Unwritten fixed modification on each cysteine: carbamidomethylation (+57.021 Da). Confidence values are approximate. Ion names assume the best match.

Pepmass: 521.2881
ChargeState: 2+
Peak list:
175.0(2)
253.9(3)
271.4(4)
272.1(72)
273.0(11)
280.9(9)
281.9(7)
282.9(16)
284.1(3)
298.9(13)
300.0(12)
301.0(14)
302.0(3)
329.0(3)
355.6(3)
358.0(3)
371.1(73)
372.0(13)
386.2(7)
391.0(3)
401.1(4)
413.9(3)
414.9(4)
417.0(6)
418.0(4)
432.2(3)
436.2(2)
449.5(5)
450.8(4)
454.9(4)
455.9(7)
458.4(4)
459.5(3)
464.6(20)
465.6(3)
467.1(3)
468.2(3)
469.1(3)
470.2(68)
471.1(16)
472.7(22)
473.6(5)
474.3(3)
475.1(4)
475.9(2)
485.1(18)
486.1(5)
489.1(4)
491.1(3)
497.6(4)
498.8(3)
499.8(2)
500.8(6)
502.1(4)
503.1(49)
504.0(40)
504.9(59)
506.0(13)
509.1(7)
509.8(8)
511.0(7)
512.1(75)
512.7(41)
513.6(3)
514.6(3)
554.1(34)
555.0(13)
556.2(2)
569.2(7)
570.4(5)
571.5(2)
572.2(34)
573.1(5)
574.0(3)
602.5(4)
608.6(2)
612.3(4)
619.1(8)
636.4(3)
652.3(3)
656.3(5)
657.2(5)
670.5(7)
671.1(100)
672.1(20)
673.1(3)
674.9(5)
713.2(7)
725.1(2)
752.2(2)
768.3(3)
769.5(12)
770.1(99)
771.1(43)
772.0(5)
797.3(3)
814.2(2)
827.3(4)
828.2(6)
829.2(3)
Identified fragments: y1 = 175.0 | y3 = 371.1 | y4 = 470.2 | y5 = 569.2 | y6 = 656.3 | y7 = 713.2 | y9 = 827.3 | y10++ = 464.6 | b4 = 329.0 | b7 = 572.2 | b8 = 671.1 | b7-H2O = 554.1 | a4 = 301.0 | y2 or b3 = 272.1 | y8 or b9 = 770.1 | parent-H2O++ = 512.1 | y3 iso1 = 372.0 | y4 iso1 = 471.1 | b7-H2O iso1 = 555.0 | b7 iso1 = 573.1 | b8 iso1 = 672.1
Match: [+42.0106]-ATGGGSVVVPR
Chance of being right: 99%
Could also be: -
PTMs: acetylation on the N-terminus | Calculated monoisotopic mass: 1040.5615 Da | Share of listed intensity explained: 53% | Bonds covered: 8 of 10 | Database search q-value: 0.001 | Taxon: Ceratopteris richardii | Order not shown by the fragments: V9-P10

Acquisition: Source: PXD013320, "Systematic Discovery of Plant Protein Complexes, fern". organism=Ceratopteris richardii. Digested with trypsin. Acquisition was done on Orbitrap Fusion. Fragment tolerance: 0.5 m/z.